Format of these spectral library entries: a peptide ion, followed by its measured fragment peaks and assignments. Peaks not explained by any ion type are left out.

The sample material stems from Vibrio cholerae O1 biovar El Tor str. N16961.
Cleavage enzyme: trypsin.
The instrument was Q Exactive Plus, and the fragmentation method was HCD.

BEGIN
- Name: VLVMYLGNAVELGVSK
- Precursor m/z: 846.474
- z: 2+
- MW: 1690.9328
peak_mz | Abundance | label
129.1016 | 27 | y1-H2O
136.0748 | 26 | imm Y
185.1636 | 41 | a2
203.1200 | 7 | int VM-CO
213.1583 | 100 | b2
231.1137 | 15 | int VM
234.1436 | 25 | y2
267.1134 | 6 | int MY-CO
295.1100 | 8 | int MY
312.2263 | 54 | b3
344.1982 | 7 | int LVM
390.2333 | 10 | y4
394.1767 | 25 | int VMY
443.2696 | 14 | b4
503.3150 | 23 | y5
507.2602 | 21 | int LVMY
606.3295 | 7 | b5
632.3575 | 19 | y6
916.4998 | 17 | y9
973.5256 | 86 | y10
1086.6183 | 38 | y11
1249.6693 | 43 | y12
1380.7054 | 21 | y13
END
How sure: very strong, 99%

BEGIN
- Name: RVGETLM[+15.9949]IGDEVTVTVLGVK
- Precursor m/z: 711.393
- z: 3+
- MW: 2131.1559
peak_mz | Abundance | label
102.0547 | 13 | imm E
120.0804 | 55 | b2-NH3++
129.1016 | 17 | y1-H2O
147.1122 | 14 | y1
201.1226 | 33 | int VT
229.1175 | 10 | int EV
245.0758 | 13 | int DE
246.1798 | 9 | y2
302.0974 | 11 | int GDE
303.2009 | 17 | y3
416.2878 | 13 | y4
515.3536 | 10 | y5
543.2845 | 18 | b5
616.3986 | 56 | y6
656.3694 | 58 | b6
715.4625 | 28 | y7
739.4053 | 10 | b7-CH4SO
803.4064 | 92 | b7
816.5146 | 100 | y8
915.5915 | 24 | y9
1044.6250 | 16 | y10
1159.6504 | 13 | y11
1216.6646 | 11 | y12
END
How sure: very strong, 99%

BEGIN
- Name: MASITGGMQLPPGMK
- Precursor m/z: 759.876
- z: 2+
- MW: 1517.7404
peak_mz | Abundance | label
104.0527 | 8 | imm M
129.1019 | 4 | y1-H2O
130.0856 | 2 | y1-NH3
147.1124 | 4 | y1
173.1279 | 13 | int SI-CO
175.0894 | 10 | a2
201.1226 | 8 | int SI
203.0842 | 13 | b2
215.1384 | 4 | int IT
272.1052 | 26 | b3-H2O
284.1598 | 3 | int SIT-H2O
290.1157 | 18 | b3
302.1706 | 4 | int SIT
335.1733 | 3 | y3
383.1733 | 3 | int PPGM
385.1887 | 5 | b4-H2O
432.2260 | 13 | y4
486.2316 | 2 | b5-H2O
504.2488 | 2 | b5
529.2790 | 100 | y5
642.3627 | 10 | y6
753.3926 | 4 | y7-NH3
770.4138 | 5 | y7
901.4594 | 4 | y8
958.4810 | 7 | y9
1015.5026 | 23 | y10
1069.5122 | 3 | b11-H2O
1116.5502 | 28 | y11
1229.6399 | 2 | y12
1316.6692 | 3 | y13
END
How sure: very strong, 99%

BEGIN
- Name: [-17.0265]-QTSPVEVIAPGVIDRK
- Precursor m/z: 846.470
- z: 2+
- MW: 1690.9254
peak_mz | Abundance | label
101.0708 | 4 | imm Q
129.1017 | 17 | y1-H2O
130.0857 | 4 | y1-NH3
147.1121 | 3 | y1
157.0964 | 5 | int GV
169.1327 | 23 | int PV-CO
197.1275 | 7 | int PV
201.1229 | 5 | int VE-CO
229.1177 | 4 | int VE
270.1798 | 7 | int GVI
303.2119 | 14 | y2
326.1691 | 40 | int PVE
369.1749 | 9 | a4
379.1579 | 4 | b4-H2O
397.1693 | 13 | b4
413.1995 | 8 | int SPVE
418.2389 | 3 | y3
425.2386 | 13 | int PVEV
468.2429 | 36 | a5
496.2375 | 56 | b5
531.3257 | 7 | y4
538.3201 | 3 | int PVEVI
607.2697 | 5 | b6-H2O
625.2789 | 56 | b6
687.4092 | 4 | y6
696.9116 | 6 | y13++
706.3359 | 6 | b7-H2O
724.3481 | 30 | b7
767.4435 | 5 | y7-NH3
784.4637 | 100 | y7
819.4139 | 4 | b8-H2O
837.4366 | 11 | b8
855.5001 | 73 | y8
908.4617 | 4 | b9
968.5840 | 69 | y9
1067.6541 | 32 | y10
1196.6942 | 33 | y11
END
How sure: very strong, 99%